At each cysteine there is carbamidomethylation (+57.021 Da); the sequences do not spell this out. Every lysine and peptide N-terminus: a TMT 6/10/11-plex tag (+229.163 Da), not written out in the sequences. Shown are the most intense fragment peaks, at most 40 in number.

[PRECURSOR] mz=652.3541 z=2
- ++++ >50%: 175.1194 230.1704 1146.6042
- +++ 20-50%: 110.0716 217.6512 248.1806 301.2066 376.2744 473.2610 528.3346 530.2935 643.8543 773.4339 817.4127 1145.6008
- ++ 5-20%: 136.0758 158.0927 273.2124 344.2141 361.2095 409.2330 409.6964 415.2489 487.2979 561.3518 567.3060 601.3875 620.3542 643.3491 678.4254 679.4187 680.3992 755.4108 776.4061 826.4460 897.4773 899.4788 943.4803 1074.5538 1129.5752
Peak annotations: 158.0927 y(1)-NH3 | 175.1194 y(1) | 230.1704 cleaved tag | 361.2095 b(1) | 487.2979 y(4) | 643.3491 precursor-H2O++ | 643.8543 precursor-H2O++ M+1 | 817.4127 b(5) | 943.4803 y(8) | 1129.5752 b(8)
Peptide: MQQAEQALR, probability 0.90
Molecular formula: C51[13C]4H95N16[15N]O17S | Theoretical neutral mass: 1302.6917 Da | Share of listed intensity explained: 30% | Protein: Laminin subunit gamma 2 (Lamc2, F1LRH4) | Residues: 712-720 | Precursor neutral mass: 1302.694 Da | Residues the ladder does not order: Q2-E5, Q6-L8

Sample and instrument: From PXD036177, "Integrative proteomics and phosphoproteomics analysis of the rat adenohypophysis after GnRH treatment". The analysed material came from Rattus norvegicus. Conditions of this sample: material: adenohypophysis; multiplexed conditions: negative control and GnRH (gonadorelin) treated. Protease used: trypsin. Fragment spectra were generated by HCD and measured on Q Exactive HF.